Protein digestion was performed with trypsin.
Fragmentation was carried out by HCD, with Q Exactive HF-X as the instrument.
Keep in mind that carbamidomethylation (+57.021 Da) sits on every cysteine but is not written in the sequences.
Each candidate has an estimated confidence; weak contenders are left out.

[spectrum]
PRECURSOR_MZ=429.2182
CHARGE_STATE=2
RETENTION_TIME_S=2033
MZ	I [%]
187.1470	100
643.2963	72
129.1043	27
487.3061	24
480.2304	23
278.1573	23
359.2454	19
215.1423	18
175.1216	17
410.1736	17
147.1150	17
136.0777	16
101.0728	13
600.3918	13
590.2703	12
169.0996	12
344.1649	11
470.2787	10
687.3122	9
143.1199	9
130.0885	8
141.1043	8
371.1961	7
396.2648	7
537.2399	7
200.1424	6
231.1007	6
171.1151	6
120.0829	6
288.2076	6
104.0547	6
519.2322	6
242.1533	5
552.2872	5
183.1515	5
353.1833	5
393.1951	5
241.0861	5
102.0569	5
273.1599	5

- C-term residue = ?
  R = arginine.

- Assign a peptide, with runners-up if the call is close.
  TLYSMSR - 98%

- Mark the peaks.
  104.0547 [immonium M], 136.0777 [immonium Y], 175.1216 [y1+], 187.1470 [a2+], 215.1423 [b2+], 393.1951 [y3+], 480.2304 [y4+], 643.2963 [y5+]

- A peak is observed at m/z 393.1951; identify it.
  Assignment for m/z 393.1951: y3+, i.e. the last 3 residues (MSR), charge 1+.